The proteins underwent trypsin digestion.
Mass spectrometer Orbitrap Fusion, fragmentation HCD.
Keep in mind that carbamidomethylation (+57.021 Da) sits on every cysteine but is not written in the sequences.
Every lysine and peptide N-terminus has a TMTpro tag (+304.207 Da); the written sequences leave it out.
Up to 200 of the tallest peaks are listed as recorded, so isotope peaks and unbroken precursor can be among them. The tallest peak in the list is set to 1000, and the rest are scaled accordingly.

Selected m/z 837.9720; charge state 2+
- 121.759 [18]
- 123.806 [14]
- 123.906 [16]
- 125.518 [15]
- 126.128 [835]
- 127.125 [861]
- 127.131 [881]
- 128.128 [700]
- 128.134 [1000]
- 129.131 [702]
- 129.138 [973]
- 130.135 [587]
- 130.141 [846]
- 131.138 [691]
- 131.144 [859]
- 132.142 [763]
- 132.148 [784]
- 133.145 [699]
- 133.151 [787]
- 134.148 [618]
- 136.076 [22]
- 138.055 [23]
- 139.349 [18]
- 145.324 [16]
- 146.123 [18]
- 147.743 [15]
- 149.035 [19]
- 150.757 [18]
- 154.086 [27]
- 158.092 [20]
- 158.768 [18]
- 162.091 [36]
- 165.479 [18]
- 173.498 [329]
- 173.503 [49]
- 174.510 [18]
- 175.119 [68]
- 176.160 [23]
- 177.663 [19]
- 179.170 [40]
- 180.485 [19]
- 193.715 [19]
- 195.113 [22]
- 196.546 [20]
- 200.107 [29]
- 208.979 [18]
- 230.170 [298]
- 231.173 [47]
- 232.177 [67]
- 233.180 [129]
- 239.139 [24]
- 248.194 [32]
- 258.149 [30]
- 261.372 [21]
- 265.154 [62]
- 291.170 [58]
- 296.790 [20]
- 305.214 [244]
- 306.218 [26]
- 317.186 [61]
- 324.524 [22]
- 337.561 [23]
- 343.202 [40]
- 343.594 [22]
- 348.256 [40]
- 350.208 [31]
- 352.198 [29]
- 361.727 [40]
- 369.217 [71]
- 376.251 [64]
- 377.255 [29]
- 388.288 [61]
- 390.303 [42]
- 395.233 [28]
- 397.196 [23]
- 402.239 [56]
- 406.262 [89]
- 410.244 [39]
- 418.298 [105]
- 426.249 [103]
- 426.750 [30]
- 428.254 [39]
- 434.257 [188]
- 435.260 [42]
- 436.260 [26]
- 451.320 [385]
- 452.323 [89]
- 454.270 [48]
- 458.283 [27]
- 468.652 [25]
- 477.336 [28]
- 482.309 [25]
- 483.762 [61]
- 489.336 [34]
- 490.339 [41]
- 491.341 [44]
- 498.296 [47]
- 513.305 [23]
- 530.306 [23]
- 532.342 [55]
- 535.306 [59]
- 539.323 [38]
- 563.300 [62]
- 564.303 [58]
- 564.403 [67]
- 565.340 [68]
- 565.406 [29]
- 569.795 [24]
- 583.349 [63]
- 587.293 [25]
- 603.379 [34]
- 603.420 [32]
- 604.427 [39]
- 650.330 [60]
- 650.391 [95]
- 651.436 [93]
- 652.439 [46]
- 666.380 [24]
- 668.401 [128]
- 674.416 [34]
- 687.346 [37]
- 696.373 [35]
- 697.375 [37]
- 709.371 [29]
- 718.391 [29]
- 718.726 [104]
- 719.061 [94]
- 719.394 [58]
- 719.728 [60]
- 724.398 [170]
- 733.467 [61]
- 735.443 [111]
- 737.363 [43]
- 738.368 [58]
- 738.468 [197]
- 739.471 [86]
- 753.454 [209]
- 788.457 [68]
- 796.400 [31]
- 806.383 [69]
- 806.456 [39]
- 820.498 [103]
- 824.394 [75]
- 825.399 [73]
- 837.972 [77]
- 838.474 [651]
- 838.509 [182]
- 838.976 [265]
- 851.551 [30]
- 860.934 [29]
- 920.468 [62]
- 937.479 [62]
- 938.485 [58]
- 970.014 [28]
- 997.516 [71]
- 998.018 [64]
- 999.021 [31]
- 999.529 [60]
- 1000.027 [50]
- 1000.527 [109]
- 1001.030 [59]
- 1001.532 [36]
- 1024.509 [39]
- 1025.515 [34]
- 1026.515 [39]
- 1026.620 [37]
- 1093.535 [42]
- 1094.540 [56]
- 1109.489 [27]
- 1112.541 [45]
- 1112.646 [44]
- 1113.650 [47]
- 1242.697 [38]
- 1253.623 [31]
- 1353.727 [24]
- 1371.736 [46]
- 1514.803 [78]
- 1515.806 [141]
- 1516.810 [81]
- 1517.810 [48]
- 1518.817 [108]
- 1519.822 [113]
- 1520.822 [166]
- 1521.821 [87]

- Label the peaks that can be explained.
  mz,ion
126.128,tag reporter
127.125,tag reporter
127.131,tag reporter
128.128,tag reporter
128.134,tag reporter
129.131,tag reporter
129.138,tag reporter
130.135,tag reporter
130.141,tag reporter
131.138,tag reporter
131.144,tag reporter
132.142,tag reporter
132.148,tag reporter
133.145,tag reporter
133.151,tag reporter
134.148,tag reporter
305.214,tag ion
306.218,tag ion isotope
406.262,a1
434.257,b1
435.260,b1 isotope
436.260,b1 2nd isotope
451.320,y1
452.323,y1 isotope
535.306,a2
563.300,b2
564.403,y2
565.406,y2 isotope
650.330,b3
651.436,y3
652.439,y3 isotope
709.371,a4
737.363,b4
738.468,y4
739.471,y4 isotope
796.400,a5
806.383,b5-H2O
824.394,b5
825.399,b5 isotope
837.972,precursor 2+
851.551,y5
937.479,b6
938.485,b6 isotope
1024.509,b7
1025.515,b7 isotope
1026.515,b7 2nd isotope
1093.535,b8-H2O
1094.540,b8-H2O isotope
1112.646,y8
1113.650,y8 isotope

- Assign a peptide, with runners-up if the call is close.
  1) EESSSISSLK, probability 99%

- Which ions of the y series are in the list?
  y1, y2, y3, y4, y5 and y8.

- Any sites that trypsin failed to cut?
  No missed cleavages.

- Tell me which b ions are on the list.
  b1, b2, b3, b4, b5, b6 and b7.

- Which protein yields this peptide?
  TATA element modulatory factor 1 (Tmf1, A0A0G2JZ48), residues 488 to 497.